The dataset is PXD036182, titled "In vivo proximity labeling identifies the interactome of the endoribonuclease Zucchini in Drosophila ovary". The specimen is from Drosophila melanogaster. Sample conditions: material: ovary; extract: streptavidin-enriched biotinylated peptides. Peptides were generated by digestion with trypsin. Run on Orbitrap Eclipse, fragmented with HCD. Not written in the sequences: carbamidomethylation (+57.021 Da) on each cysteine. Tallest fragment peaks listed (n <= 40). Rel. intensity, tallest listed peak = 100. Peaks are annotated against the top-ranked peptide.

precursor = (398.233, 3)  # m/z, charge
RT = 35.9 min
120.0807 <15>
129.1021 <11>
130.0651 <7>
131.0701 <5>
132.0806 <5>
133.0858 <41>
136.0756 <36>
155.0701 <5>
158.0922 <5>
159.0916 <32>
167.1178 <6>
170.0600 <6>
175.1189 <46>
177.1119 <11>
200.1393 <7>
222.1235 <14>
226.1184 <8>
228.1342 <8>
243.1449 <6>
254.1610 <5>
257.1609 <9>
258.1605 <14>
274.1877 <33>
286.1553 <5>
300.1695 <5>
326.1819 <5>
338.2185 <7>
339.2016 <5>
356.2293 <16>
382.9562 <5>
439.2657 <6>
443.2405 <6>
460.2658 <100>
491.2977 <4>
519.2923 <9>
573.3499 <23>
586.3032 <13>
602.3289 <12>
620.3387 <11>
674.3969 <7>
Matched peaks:
m/z 136.08: imm(Y)
m/z 158.09: y1-NH3
m/z 159.09: imm(W)
m/z 175.12: y1
m/z 200.14: internal NI-CO
m/z 222.12: y3-NH3++
m/z 226.12: b2-NH3
m/z 228.13: internal NI
m/z 243.14: b2
m/z 257.16: y2-NH3
m/z 258.16: internal WV-CO
m/z 274.19: y2
m/z 286.16: internal WV
m/z 300.17: internal LW
m/z 338.22: b3-H2O
m/z 339.20: b3-NH3
m/z 356.23: b3
m/z 443.24: y3-NH3
m/z 460.27: y3
m/z 491.30: a4
m/z 519.29: b4
m/z 573.35: y4
m/z 602.33: b5-H2O
m/z 620.34: b5
m/z 674.40: y5
Proposed peptides: {"KNIYTLWVR": "secure, 99%"}
Monoisotopic mass: 1191.6764 Da | Share of listed intensity explained: 74% | Cleavages seen: 7 of 8 | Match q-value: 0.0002 | From protein: 26-29kD-proteinase (CtsK1, Q9V3U6) | Protein positions: 146-154 | Protein's organism: Drosophila melanogaster